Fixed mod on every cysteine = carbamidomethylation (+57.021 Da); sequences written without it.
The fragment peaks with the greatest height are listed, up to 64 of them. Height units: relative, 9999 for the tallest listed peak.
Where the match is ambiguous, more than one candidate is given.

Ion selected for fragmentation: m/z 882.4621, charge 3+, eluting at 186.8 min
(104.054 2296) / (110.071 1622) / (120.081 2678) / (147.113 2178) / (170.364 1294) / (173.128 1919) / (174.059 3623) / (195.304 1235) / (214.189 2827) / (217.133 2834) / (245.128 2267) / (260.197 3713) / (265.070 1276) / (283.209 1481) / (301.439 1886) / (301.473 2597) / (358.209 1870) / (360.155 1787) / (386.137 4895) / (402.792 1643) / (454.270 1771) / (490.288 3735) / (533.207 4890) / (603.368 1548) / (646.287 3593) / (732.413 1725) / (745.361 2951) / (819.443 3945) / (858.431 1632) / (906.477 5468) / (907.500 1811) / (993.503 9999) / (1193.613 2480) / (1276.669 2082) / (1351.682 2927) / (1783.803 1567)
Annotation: 104.05 -> imm M; 110.07 -> imm H; 120.08 -> imm F; 147.11 -> y1; 174.06 -> b1; 217.13 -> PF-CO internal; 245.13 -> PF internal; 260.20 -> y2; 358.21 -> PFL internal; 360.16 -> DPF internal; 386.14 -> b3; 490.29 -> y4; 533.21 -> b4; 603.37 -> y5; 646.29 -> b5; 732.41 -> y6; 745.36 -> b6; 819.44 -> y7; 858.43 -> b7; 906.48 -> y8; 993.50 -> y9; 1193.61 -> y11; 1276.67 -> b11-H2O; 1351.68 -> y13
Suggested sequence: (+42.01)-MDPFLVLLHSVSASLSSSELTELK
Chance of being right: 99%
PTMs: acetylation on the N-terminus
Elemental formula: C118H193N27O39S
Calculated monoisotopic mass: 2644.3670 Da
Matched intensity: 78%
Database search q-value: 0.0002

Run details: Taxon: Sus scrofa domesticus. Proteins were subjected to digestion with trypsin. Mass spectrometer: Q Exactive HF. Fragmentation method: HCD.